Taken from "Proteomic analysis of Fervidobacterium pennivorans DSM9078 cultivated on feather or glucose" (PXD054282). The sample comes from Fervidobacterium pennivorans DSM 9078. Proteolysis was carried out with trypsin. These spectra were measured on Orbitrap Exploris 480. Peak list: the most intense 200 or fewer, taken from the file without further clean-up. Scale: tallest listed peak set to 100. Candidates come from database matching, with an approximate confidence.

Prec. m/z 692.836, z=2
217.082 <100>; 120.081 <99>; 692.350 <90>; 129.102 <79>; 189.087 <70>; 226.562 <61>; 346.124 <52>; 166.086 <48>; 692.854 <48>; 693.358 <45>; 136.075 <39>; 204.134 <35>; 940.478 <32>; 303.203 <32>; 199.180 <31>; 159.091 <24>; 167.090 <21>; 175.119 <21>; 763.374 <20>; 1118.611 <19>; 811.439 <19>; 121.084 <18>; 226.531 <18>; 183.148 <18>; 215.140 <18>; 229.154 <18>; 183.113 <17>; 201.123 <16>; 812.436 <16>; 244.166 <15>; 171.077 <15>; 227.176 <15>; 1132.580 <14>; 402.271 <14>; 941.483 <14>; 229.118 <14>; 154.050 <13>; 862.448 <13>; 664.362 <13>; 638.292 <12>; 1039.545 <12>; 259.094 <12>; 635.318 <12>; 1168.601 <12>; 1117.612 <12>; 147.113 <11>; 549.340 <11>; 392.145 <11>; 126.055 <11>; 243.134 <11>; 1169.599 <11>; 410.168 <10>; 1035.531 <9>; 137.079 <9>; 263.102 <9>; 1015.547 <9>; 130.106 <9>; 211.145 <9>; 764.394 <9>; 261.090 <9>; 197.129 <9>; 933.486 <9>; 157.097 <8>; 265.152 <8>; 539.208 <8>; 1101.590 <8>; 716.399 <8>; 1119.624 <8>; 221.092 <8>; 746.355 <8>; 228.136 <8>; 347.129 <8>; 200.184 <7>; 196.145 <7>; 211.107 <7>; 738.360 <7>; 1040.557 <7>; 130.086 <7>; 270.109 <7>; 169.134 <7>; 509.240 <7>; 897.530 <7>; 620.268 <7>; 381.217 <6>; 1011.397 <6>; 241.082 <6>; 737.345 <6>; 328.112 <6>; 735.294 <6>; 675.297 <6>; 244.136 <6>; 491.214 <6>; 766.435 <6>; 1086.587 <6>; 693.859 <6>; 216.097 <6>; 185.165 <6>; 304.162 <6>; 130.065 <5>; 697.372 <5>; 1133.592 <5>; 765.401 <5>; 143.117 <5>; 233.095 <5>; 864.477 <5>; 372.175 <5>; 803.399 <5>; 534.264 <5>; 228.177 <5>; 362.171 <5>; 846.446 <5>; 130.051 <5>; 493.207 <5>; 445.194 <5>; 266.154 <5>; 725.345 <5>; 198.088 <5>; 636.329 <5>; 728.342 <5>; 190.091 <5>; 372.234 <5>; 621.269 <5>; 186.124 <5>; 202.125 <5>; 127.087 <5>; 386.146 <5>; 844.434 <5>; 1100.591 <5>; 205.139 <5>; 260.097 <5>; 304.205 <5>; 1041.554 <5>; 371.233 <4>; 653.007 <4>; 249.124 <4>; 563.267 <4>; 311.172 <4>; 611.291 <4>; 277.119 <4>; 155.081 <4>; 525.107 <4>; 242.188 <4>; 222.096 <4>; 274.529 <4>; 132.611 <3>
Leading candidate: SEEVEFDFVVGK (confidence 99%)
Modifications: none; Formula: C63H93N13O22; Theoretical neutral mass: 1383.6558 Da; Matched intensity: 37%; Bonds covered: 10 of 11; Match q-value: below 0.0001; Taxon: Fervidobacterium pennivorans; Order taken from the database: S1-E2
Fragment matches: 217.082 (b2), 120.081 (Imm-F), 129.102 (y1-H2O), 189.087 (a2), 346.124 (b3), 204.134 (y2), 940.478 (y8), 303.203 (y3), 811.439 (y7), 121.084 (Imm-F M+1), 812.436 (y7 M+1), 402.271 (y4), 941.483 (y8 M+1), 664.362 (y6), 1039.545 (y9), 147.113 (y1), 549.340 (y5), 392.145 (int. EFD), 410.168 (int. FDF), 347.129 (b3 M+1), 1040.557 (y9 M+1), 130.086 (y1-NH3), 509.240 (int. FDFV), 328.112 (b3-H2O), 491.214 (int. VEFD), 362.171 (int. DFV), 445.194 (b4), 190.091 (a2 M+1), 186.124 (y2-H2O), 205.139 (y2 M+1), 304.205 (y3 M+1), 1041.554 (y9 M+2)